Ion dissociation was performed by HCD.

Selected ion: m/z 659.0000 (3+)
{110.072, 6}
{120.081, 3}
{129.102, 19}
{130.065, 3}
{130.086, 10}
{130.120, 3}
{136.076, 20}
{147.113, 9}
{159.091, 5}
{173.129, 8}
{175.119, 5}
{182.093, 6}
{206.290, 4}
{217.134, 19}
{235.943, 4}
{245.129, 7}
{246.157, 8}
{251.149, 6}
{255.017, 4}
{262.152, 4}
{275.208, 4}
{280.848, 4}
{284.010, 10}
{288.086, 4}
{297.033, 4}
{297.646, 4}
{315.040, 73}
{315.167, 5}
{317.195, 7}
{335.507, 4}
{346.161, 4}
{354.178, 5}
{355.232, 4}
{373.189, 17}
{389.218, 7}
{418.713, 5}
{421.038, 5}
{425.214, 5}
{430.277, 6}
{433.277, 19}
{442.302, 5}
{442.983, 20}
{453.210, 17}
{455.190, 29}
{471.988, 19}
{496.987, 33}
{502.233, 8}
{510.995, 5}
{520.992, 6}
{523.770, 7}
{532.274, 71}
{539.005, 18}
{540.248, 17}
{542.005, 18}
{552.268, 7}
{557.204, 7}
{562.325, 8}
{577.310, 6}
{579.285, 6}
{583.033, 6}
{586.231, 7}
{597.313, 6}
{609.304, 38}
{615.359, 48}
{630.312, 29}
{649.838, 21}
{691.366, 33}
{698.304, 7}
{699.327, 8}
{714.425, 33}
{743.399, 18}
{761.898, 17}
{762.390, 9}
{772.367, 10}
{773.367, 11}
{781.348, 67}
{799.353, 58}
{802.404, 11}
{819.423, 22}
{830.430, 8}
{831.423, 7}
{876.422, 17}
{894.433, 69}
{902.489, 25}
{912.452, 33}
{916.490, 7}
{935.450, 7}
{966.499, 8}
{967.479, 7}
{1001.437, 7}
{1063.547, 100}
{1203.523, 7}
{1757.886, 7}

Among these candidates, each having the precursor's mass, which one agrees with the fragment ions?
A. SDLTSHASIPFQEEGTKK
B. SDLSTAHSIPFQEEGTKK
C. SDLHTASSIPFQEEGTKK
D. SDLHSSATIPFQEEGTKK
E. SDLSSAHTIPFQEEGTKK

SDLHSSATIPFQEEGTKK, option D. Compare the matched b and y ions: 12 for A, 12 for B, 14 for C, 16 for D and 14 for E.

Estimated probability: 0.99
Matched peaks: 110.072 -> imm H; 120.081 -> imm F; 129.102 -> y1-18; 130.086 -> y1-17; 147.113 -> y1; 217.134 -> internal-PF-28; 245.129 -> internal-PF; 251.149 -> internal-LH; 275.208 -> y2; 373.189 -> internal-PFQ; 425.214 -> a4; 433.277 -> y4; 453.210 -> b4; 502.233 -> internal-PFQE; 523.770 -> y9-17^2; 532.274 -> y9^2; 540.248 -> b5; 562.325 -> y5; 691.366 -> y6; 698.304 -> b7; 761.898 -> y14^2; 781.348 -> b8-18; 799.353 -> b8; 802.404 -> y7-17; 819.423 -> y7; 830.430 -> y15^2; 894.433 -> b9-18; 912.452 -> b9; 966.499 -> y8; 1063.547 -> y9